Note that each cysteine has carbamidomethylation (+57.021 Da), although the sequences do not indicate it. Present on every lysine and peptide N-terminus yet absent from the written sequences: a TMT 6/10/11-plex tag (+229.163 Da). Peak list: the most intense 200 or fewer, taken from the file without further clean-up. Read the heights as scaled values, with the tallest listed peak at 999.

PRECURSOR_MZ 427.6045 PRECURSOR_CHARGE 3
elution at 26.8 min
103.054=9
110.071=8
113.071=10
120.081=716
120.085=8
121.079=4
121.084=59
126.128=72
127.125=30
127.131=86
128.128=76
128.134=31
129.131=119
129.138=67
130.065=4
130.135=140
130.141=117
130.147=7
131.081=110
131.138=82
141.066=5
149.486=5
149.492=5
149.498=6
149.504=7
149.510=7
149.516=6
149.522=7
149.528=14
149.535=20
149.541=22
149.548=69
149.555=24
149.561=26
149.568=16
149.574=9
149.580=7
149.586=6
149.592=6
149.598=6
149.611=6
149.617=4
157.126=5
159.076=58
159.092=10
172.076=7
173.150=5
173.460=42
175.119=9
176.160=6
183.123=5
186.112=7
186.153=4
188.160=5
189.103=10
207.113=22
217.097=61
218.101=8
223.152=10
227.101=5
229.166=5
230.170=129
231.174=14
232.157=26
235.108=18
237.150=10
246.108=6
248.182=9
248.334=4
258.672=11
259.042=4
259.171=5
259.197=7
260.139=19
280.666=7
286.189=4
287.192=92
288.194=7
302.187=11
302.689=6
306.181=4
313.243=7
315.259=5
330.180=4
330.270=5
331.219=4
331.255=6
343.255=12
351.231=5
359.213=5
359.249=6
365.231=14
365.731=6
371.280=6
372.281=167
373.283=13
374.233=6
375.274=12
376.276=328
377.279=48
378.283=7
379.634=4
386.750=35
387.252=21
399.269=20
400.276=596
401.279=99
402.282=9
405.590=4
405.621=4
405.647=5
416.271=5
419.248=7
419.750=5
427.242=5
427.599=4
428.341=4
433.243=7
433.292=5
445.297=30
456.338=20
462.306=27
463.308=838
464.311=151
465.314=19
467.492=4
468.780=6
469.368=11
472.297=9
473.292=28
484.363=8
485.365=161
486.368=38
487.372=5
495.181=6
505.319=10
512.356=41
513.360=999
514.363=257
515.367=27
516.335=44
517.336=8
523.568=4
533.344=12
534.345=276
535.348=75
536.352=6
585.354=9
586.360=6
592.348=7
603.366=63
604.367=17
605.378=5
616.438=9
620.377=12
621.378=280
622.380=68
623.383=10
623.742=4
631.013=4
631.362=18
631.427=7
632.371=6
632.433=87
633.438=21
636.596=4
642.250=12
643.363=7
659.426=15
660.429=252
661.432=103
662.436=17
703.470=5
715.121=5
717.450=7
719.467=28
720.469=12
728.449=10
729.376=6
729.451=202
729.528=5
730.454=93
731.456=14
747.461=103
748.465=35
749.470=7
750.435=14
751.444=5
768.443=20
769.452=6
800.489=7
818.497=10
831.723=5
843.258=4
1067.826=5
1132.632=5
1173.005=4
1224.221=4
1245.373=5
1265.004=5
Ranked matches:
1. GLLFSASK (99%)
PTMs: only the fixed ones; Chemical formula: C54[13C]8H103N11[15N]2O15; Error: +0.9 ppm; Matched intensity: 88%; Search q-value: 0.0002; Species: Homo sapiens; Measured neutral mass: 1279.792 Da; Order taken from the database: none
Assigned peaks: imm(F) 120.08; imm(F) isotope 121.08; reporter 126.13; reporter 127.13; reporter 127.13; reporter 128.13; reporter 128.13; reporter 129.13; reporter 129.14; reporter 130.14; reporter 130.14; reporter 130.15; int. SA-CO 131.08; reporter 131.14; int. SA-H2O 141.07; int. SA 159.08; int. FS-CO 207.11; int. FS-H2O 217.10; int. FS-H2O isotope 218.10; y2-H2O++ 223.15; tag ion 230.17; tag ion isotope 231.17; y2++ 232.16; int. FS 235.11; int. SAS 246.11; y3-H2O++ 258.67; y3-H2O++ isotope 259.17; a1 259.20; b1 287.19; b1 isotope 288.19; y4-H2O++ 302.19; y4-H2O++ isotope 302.69; y1-NH3 359.25; a2 372.28; a2 isotope 373.28; y1 376.28; y1 isotope 377.28; y1 2nd isotope 378.28; b2 400.28; b2 isotope 401.28; b2 2nd isotope 402.28; y2-H2O 445.30; y2 463.31; y2 isotope 464.31; y2 2nd isotope 465.31; a3 485.37; a3 isotope 486.37; a3 2nd isotope 487.37; b3 513.36; b3 isotope 514.36; b3 2nd isotope 515.37; y3-H2O 516.34; y3-H2O isotope 517.34; y3 534.35; y3 isotope 535.35; y3 2nd isotope 536.35; y4-H2O 603.37; y4-H2O isotope 604.37; y4 621.38; y4 isotope 622.38; y4 2nd isotope 623.38; a4 632.43; a4 isotope 633.44; b4 660.43; b4 isotope 661.43; b4 2nd isotope 662.44; a5 719.47; a5 isotope 720.47; b5-H2O 729.45; b5-H2O isotope 730.45; b5-H2O 2nd isotope 731.46; b5 747.46; b5 isotope 748.47; b5 2nd isotope 749.47; y5-H2O 750.44; y5-H2O isotope 751.44; y5 768.44; y5 isotope 769.45; b6-H2O 800.49; b6 818.50

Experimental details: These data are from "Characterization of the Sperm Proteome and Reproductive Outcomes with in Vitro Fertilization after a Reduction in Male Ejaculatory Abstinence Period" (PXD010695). The sample originates from Homo sapiens. Recorded for this sample: material: sperm from semen; clinical group: normal. The digestion used trypsin. The measurements used Orbitrap Fusion as the mass spectrometer and HCD for fragmentation.